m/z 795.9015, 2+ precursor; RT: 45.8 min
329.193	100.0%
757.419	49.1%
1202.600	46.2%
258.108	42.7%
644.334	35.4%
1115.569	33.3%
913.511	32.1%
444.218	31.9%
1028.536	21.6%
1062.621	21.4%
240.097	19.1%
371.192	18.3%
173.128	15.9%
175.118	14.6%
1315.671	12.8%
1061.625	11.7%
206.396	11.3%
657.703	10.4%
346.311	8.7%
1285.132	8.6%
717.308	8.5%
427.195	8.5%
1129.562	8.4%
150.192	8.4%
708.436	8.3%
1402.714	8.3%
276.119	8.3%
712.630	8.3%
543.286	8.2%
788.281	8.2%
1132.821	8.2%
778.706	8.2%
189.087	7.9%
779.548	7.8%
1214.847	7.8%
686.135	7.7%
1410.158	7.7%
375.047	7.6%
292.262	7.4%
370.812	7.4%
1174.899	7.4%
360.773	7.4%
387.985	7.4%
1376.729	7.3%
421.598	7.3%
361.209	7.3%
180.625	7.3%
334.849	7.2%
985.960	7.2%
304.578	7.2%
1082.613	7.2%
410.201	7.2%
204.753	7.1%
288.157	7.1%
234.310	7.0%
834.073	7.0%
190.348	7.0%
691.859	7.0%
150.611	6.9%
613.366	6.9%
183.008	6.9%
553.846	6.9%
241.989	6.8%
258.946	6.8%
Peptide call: TSSLSSDGVLTVN(+0.98)GPR (99%)
Molecular formula: C65H111N19O27
Explained intensity: 57%
Cleavages seen: 12 of 15
Protein match: Alpha-crystallin B chain (CRYAB, P02511)
Fragment annotation: 175.12 y1 | 189.09 b2 | 258.11 b3-18 | 276.12 b3 | 288.16 int SSL | 329.19 y3 | 371.19 b4-18 | 427.20 y4-17 | 444.22 y4 | 543.29 y5 | 644.33 y6 | 717.31 b8-18 | 757.42 y7 | 913.51 y9 | 1028.54 y10 | 1115.57 y11 | 1129.56 b12-18 | 1202.60 y12 | 1315.67 y13 | 1402.71 y14

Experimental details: Sample origin: Homo sapiens. Recorded for this sample: clinical group: histologically normal; time: adult; material: heart; extract: basic reversed-phase peptide fractionation; method: basic reversed-phase fractionation, LTQ Orbitrap Elite; fraction: 16. How were the ions fragmented? By HCD.